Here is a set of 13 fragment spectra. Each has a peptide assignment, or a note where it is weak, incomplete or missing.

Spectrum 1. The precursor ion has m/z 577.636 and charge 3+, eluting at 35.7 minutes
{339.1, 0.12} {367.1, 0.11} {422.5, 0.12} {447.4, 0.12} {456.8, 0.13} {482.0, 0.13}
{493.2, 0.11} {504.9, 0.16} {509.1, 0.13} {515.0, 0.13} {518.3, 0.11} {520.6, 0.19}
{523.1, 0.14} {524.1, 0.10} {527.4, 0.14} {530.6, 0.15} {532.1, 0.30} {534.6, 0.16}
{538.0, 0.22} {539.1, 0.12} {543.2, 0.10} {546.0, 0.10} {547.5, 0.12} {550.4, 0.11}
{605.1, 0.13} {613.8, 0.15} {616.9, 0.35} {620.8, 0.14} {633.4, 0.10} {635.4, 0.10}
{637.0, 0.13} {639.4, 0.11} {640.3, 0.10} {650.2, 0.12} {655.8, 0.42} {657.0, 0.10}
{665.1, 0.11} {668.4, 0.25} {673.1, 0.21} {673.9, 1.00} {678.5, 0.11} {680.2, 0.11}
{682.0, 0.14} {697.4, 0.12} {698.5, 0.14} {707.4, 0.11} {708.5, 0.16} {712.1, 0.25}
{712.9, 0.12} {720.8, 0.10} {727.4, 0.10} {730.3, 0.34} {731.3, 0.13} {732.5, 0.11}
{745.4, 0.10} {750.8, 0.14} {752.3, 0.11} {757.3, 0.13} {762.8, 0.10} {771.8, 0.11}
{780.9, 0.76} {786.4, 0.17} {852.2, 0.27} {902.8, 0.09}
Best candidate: GITINAAH(+57.02)VEYSTAAR
Confidence in the match: 60%
Competing matches: GITINAAHVE(+57.02)YSTAAR - 10%
Labelled peaks for the leading candidate: {"532.1": "b10(2+)", "546.0": "y9(2+)", "613.8": "b11(2+)", "616.9": "y11(2+)", "668.4": "y6", "673.9": "y12(2+)", "730.3": "y13(2+)", "780.9": "y14(2+)"}

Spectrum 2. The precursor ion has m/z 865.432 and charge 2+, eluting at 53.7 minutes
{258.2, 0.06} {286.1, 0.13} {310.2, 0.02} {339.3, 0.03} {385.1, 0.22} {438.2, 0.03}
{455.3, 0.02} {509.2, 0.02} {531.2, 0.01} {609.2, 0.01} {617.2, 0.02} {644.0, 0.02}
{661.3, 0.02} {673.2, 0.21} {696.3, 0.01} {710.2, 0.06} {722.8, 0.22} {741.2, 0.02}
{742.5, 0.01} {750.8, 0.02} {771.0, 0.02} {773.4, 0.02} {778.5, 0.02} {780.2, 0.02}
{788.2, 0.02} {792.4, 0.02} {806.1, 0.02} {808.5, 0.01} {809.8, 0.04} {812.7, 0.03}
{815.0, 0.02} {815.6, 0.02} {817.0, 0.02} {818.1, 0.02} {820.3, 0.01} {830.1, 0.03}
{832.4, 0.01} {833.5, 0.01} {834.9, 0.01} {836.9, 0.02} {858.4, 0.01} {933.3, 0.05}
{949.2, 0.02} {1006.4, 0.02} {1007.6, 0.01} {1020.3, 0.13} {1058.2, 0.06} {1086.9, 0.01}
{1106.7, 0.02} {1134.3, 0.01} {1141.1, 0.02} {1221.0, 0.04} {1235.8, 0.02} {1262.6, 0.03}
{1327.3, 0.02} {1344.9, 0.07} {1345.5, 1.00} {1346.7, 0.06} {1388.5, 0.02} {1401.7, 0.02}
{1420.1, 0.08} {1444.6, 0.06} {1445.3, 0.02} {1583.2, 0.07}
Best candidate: (+57.02)-DLVPDLSNFYAQYK
Confidence in the match: 70%
Labelled peaks: {"258.2": "a2", "286.1": "b2", "385.1": "b3", "438.2": "y3", "509.2": "y4", "673.2": "y11(2+)", "710.2": "b6", "722.8": "y12(2+)", "933.3": "y7", "1020.3": "y8", "1345.5": "y11", "1444.6": "y12"}

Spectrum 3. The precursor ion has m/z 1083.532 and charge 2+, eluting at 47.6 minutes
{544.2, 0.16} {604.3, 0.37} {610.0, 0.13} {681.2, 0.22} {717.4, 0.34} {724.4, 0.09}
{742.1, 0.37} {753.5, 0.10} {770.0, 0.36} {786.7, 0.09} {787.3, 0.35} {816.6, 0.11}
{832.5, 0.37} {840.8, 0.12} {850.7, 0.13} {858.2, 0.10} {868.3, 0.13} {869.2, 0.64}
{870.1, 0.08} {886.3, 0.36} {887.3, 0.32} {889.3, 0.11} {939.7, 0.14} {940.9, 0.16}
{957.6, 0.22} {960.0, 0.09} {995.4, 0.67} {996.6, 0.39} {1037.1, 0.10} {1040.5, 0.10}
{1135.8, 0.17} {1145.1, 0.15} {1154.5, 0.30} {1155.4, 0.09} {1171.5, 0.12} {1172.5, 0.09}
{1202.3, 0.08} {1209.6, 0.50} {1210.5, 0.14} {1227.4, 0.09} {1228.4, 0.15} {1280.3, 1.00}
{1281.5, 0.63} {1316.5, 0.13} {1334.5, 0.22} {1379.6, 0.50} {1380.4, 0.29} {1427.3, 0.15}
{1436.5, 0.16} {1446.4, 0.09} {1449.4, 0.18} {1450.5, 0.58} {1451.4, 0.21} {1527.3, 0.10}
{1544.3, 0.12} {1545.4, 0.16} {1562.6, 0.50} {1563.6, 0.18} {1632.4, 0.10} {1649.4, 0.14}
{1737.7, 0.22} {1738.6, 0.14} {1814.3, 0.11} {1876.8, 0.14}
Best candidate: (+57.02)-GTGGVDTAAVADVYDISNIDR
Confidence in the match: 35%
Labelled peaks: {"544.2": "b6", "604.3": "y5", "717.4": "y6", "787.3": "b9", "832.5": "y7", "868.3": "b10-H2O", "869.2": "y16(2+)", "886.3": "b10", "957.6": "b11", "995.4": "y8", "996.6": "y8 M+1", "1171.5": "b13", "1172.5": "b13 M+1", "1209.6": "y10", "1210.5": "y10 M+1", "1280.3": "y11", "1316.5": "b14-H2O", "1334.5": "b14", "1379.6": "y12", "1380.4": "y12 M+1", "1449.4": "b15", "1450.5": "y13", "1451.4": "y13 M+1", "1562.6": "b16", "1563.6": "b16 M+1", "1737.7": "y16", "1738.6": "y16 M+1", "1876.8": "b19"}

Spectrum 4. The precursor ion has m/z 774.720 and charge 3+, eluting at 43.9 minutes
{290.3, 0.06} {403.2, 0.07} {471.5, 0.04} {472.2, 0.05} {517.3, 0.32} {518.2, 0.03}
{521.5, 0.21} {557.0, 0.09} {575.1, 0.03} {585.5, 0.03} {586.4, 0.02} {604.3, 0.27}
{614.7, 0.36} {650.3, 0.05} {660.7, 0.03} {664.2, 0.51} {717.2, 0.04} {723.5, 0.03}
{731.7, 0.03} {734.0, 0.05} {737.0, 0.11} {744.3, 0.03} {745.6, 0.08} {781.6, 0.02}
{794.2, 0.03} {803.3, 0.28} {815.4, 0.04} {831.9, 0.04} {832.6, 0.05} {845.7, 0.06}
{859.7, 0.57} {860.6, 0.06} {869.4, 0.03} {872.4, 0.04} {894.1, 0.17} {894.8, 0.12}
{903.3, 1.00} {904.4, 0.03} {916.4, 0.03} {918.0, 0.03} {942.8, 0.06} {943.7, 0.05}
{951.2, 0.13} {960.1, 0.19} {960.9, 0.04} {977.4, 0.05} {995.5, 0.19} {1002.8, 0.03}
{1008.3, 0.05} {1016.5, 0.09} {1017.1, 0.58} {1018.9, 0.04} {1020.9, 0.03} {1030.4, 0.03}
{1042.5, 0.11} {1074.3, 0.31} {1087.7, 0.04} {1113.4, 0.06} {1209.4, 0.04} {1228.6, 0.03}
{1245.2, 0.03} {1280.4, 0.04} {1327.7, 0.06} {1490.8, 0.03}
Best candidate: (+57.02)-RGTGGVDTAAVADVYDISNIDR
Confidence in the match: 55%
Labelled peaks: {"403.2": "y3", "472.2": "b10(2+)", "517.3": "y4", "518.2": "y4 M+1", "557.0": "b12(2+)", "604.3": "y5", "614.7": "b13(2+)", "664.2": "b14(2+)", "737.0": "b15-H2O(2+)", "803.3": "b16(2+) or y15-H2O(2+)", "815.4": "y7-NH3", "859.7": "b17(2+)", "869.4": "y16(2+)", "872.4": "b9", "894.8": "b18-H2O(2+) or b18-NH3(2+)", "903.3": "b18(2+)", "977.4": "y8-H2O", "995.5": "y8", "1017.1": "b20(2+)", "1042.5": "b11", "1074.3": "b21(2+)", "1228.6": "b13", "1327.7": "b14", "1490.8": "b15"}

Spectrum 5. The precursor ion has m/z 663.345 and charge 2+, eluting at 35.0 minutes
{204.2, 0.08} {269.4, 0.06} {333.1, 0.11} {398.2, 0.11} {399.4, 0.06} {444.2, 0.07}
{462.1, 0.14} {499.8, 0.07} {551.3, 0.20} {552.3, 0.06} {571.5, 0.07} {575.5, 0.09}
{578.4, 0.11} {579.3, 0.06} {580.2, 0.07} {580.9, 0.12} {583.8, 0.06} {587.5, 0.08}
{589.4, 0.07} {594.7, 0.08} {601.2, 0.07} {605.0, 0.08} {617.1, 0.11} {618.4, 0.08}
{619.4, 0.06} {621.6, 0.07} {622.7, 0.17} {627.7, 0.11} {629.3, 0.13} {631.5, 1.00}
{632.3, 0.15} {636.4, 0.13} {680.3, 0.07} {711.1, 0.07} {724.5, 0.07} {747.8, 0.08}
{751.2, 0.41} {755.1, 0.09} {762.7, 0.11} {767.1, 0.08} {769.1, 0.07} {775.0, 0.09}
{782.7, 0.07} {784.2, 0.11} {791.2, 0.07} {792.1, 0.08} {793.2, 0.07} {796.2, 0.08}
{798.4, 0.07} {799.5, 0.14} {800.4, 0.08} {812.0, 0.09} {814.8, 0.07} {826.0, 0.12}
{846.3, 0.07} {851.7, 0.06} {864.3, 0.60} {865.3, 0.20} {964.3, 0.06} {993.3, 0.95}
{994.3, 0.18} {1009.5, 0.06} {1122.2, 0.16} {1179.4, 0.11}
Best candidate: (+57.02)-M(+15.99)KEIAEAYLGK
Confidence in the match: 60%
Competing matches: M(+15.99)K(+57.02)EIAEAYLGK - 10%
Labelled peaks for the leading candidate: {"204.2": "y2", "333.1": "b2", "462.1": "b3 or y4-H2O", "551.3": "y5", "552.3": "y5 M+1", "680.3": "y6", "751.2": "y7", "775.0": "b6", "864.3": "y8", "865.3": "y8 M+1", "993.3": "y9", "994.3": "y9 M+1", "1009.5": "b8", "1122.2": "b9", "1179.4": "b10"}

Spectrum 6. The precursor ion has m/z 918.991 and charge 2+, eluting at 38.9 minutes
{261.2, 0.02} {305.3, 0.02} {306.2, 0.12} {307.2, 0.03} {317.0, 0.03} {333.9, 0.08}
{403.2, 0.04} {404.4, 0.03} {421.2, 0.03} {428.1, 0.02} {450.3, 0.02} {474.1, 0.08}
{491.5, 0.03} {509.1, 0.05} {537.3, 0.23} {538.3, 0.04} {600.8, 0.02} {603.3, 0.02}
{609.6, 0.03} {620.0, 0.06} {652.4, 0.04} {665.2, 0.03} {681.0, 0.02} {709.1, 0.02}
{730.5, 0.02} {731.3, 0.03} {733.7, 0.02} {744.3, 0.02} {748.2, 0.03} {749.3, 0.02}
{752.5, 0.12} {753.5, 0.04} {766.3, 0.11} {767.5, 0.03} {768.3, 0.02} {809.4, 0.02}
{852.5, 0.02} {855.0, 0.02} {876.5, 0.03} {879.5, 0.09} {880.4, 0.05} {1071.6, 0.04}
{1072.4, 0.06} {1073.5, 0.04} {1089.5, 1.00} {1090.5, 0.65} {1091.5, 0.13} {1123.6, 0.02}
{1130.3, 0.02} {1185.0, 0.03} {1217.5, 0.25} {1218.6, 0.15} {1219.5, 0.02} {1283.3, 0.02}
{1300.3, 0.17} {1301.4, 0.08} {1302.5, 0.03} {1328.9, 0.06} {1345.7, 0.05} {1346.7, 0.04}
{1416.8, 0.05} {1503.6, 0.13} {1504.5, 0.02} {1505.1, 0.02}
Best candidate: (+57.02)-YLSAQKPLLNDSQFR
Confidence in the match: 80%
Labelled peaks: {"306.2": "a2", "333.9": "b2", "403.2": "b3-H2O", "421.2": "b3", "450.3": "y3", "474.1": "b4-H2O", "537.3": "y4", "538.3": "y4 M+1", "603.3": "b5-NH3", "620.0": "b5", "652.4": "y5", "731.3": "b6-NH3", "752.5": "y13(2+)", "766.3": "y6", "879.5": "y7", "880.4": "y7 M+1", "1072.4": "y9-NH3", "1073.5": "y9-NH3 M+1", "1089.5": "y9", "1090.5": "y9 M+1", "1217.5": "y10", "1218.6": "y10 M+1", "1345.7": "y11", "1346.7": "y11 M+1", "1416.8": "y12", "1503.6": "y13", "1504.5": "y13 M+1"}

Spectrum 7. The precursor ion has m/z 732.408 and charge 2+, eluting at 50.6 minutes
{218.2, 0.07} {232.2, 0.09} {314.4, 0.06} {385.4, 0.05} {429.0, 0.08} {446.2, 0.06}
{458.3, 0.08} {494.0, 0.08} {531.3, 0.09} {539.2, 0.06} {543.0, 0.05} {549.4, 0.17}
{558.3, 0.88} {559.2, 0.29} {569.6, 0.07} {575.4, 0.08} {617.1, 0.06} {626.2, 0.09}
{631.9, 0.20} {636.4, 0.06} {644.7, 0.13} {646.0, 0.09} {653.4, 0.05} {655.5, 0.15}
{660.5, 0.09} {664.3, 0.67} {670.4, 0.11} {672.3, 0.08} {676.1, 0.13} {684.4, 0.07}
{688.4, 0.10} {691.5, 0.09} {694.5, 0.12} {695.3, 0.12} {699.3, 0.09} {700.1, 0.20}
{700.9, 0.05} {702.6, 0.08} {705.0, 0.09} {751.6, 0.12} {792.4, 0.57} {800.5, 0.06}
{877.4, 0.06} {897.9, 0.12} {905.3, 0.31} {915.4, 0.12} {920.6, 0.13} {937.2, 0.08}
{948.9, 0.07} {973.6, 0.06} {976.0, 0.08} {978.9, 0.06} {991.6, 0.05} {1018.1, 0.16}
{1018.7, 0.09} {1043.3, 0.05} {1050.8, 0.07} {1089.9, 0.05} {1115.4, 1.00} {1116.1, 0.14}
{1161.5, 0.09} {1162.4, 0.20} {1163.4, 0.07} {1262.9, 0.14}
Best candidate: (+57.02)-SGFPLLKDFVQR
Confidence in the match: 70%
Labelled peaks: {"446.2": "b4", "531.3": "y4-H2O or a5", "549.4": "y4", "558.3": "y9(2+)", "631.9": "y10(2+)", "660.5": "y11(2+)", "664.3": "y5", "672.3": "b6", "792.4": "y6", "800.5": "b7", "905.3": "y7", "915.4": "b8", "1018.7": "y8", "1115.4": "y9", "1161.5": "b10", "1262.9": "y10"}

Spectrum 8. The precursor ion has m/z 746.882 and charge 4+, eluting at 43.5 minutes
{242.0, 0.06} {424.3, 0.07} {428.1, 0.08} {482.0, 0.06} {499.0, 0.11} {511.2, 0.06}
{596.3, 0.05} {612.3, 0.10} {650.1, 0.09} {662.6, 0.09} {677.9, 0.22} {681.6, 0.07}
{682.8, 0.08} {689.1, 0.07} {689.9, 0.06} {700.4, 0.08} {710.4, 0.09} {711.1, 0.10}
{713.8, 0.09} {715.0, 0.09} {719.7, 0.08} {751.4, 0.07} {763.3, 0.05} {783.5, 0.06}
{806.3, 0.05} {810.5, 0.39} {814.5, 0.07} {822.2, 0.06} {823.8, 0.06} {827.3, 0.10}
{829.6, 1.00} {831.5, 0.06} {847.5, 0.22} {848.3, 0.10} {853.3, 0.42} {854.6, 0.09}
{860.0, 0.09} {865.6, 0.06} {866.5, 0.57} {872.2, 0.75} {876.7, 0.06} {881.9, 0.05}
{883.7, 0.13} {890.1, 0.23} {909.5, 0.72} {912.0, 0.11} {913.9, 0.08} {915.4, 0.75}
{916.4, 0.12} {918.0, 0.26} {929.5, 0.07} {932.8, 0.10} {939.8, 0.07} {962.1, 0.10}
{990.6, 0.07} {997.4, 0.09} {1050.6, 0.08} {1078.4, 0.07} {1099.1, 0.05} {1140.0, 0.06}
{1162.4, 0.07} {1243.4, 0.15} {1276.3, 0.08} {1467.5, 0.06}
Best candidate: AGLEQGSDAGYLAE(+57.02)SQKFGELALTKESK
Confidence in the match: 15%
Competing matches: (+57.02)-AGLEQGSDAGYLAESQKFGELALTKESK - 10%; AGLE(+57.02)QGSDAGYLAESQKFGELALTKESK - 5%
Labelled peaks for the leading candidate: {"242.0": "b3", "499.0": "b5", "700.4": "y18(3+)", "710.4": "b14(2+)", "719.7": "y19(3+)", "783.5": "y14(2+)", "810.5": "y22(3+)", "829.6": "b9 or y23(3+)", "872.2": "y24(3+)", "876.7": "y15(2+)", "881.9": "b17(2+)", "912.0": "y16(2+)", "915.4": "y25(3+)", "918.0": "b26(3+)"}

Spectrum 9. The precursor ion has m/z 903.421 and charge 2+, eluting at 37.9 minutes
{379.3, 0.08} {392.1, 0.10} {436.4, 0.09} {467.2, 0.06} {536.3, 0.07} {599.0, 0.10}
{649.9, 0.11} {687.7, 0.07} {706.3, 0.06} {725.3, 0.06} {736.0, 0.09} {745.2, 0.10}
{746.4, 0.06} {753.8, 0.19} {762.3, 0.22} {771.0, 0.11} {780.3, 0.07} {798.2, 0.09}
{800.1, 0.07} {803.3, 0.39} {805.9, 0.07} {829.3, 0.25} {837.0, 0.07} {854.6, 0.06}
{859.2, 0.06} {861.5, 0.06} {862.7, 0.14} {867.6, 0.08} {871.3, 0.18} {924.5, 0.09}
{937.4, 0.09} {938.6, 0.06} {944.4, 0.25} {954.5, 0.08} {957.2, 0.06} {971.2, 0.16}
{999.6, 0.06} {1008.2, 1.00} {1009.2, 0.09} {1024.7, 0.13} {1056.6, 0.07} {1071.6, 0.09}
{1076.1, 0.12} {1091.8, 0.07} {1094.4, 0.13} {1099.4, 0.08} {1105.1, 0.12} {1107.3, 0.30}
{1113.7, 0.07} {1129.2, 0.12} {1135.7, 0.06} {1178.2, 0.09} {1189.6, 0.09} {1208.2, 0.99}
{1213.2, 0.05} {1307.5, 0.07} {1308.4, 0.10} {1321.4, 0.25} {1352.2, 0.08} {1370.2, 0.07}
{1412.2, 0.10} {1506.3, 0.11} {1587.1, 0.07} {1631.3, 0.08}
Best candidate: TVVGQITVDMM(+31.99)YGGM(+15.99)R
Confidence in the match: 85%
Share of listed intensity explained: 45%
Labelled peaks: {"467.2": "b5-H2O", "599.0": "y5", "725.3": "y12(2+)", "753.8": "y13(2+)", "762.3": "y6", "780.3": "b8-H2O", "798.2": "b8", "803.3": "y14(2+)", "1008.2": "y8", "1009.2": "y8 M+1", "1107.3": "y9", "1208.2": "y10", "1321.4": "y11", "1506.3": "y13"}

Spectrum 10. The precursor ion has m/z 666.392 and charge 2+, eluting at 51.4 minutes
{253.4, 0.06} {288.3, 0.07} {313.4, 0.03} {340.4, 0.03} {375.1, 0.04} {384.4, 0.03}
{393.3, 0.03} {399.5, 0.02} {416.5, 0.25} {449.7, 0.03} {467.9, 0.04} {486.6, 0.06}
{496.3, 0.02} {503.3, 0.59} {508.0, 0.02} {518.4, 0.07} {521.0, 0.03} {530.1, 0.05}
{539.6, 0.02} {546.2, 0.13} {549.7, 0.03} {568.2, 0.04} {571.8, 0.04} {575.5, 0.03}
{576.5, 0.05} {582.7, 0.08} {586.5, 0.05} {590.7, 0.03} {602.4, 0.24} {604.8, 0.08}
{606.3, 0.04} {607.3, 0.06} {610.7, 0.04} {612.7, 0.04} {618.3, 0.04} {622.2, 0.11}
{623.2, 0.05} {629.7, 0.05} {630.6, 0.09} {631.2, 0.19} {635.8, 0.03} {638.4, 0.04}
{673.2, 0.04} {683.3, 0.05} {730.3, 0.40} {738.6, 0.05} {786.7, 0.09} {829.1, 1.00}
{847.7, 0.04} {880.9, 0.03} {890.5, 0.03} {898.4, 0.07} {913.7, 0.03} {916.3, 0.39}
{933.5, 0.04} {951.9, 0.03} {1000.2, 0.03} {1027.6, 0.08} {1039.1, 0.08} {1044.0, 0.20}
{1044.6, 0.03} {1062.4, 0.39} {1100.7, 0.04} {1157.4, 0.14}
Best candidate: (+57.02)-VLEFIAVSQLR
Confidence in the match: 75%
Labelled peaks: {"288.3": "y2", "416.5": "y3", "503.3": "y4", "546.2": "b4", "602.4": "y5", "631.2": "a5", "673.2": "y6", "730.3": "b6", "786.7": "y7", "898.4": "b8-H2O", "916.3": "b8", "933.5": "y8", "1027.6": "b9-NH3", "1062.4": "y9", "1157.4": "b10"}

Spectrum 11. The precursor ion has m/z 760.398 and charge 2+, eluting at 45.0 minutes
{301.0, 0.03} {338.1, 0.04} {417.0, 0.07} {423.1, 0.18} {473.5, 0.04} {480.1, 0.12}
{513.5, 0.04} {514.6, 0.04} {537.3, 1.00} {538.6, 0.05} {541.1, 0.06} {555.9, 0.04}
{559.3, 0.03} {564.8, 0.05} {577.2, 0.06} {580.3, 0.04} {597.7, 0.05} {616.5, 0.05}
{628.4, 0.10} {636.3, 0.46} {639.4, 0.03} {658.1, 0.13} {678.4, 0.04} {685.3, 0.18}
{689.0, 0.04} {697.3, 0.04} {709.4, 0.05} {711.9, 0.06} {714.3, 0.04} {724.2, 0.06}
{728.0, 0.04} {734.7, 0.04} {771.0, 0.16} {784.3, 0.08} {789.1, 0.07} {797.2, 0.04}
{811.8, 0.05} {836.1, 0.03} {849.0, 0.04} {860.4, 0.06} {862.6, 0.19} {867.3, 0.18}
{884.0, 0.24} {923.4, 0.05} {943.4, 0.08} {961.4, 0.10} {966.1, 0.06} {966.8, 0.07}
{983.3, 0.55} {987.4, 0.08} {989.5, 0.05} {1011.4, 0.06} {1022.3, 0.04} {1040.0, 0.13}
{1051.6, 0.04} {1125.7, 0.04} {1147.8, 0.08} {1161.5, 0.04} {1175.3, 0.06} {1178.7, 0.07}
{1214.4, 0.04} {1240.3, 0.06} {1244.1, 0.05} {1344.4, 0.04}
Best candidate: (+57.02)-SDIGEVILVGGM(+15.99)TR
Confidence in the match: 70%
Labelled peaks: {"423.1": "y3", "480.1": "y4", "537.3": "y5", "541.1": "b5-H2O", "636.3": "y6", "658.1": "b6", "771.0": "b7", "862.6": "y8", "943.4": "y9-H2O", "961.4": "y9", "983.3": "b9", "1022.3": "b10-H2O"}

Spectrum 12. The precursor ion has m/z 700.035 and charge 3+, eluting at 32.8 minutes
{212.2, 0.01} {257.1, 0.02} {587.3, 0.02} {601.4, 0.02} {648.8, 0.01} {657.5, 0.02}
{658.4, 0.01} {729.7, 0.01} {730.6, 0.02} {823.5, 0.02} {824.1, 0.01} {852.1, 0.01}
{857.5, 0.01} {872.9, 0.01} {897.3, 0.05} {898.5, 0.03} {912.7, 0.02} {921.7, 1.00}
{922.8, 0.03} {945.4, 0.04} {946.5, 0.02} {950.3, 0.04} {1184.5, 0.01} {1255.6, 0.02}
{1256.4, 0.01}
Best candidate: (+57.02)-AKPVWYAGRDPAAAPATGNK
Confidence in the match: 35%
Labelled peaks: {"601.4": "b10(2+)", "897.3": "y10", "898.5": "y10 M+1", "921.7": "y18(2+)"}

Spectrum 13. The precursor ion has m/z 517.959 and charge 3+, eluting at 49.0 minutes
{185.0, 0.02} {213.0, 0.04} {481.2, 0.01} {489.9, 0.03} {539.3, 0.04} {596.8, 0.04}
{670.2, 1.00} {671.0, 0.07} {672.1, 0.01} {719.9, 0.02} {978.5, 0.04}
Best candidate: LVFDVPLLNEH(+57.02)AK
Confidence in the match: 60%
Competing matches: LVFDVPLLNE(+57.02)HAK - 10%
Labelled peaks for the leading candidate: {"185.0": "a2", "213.0": "b2", "489.9": "y8(2+)", "539.3": "y9(2+)", "596.8": "y10(2+)", "670.2": "y11(2+)", "719.9": "y12(2+)", "978.5": "y8"}

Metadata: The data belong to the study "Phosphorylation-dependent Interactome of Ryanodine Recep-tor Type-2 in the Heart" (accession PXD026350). Biological source: Mus musculus. The study maps proteins that bind the cardiac ryanodine receptor RyR2 in mouse ventricles and asks how phosphorylation at serine 2814 changes these interactions. Wild-type ventricular lysates were pulled down with anti-RyR2 antibody, IgG isotype control or beads only. Parallel anti-RyR2 pull-downs were done from wild-type, S2814A (non-phosphorylatable) and S2814D (phosphomimetic) knock-in mice. The proteins underwent trypsin digestion. Measured on LTQ Orbitrap Discovery (CID). Fragment masses are of low resolution, good to about 0.5 m/z.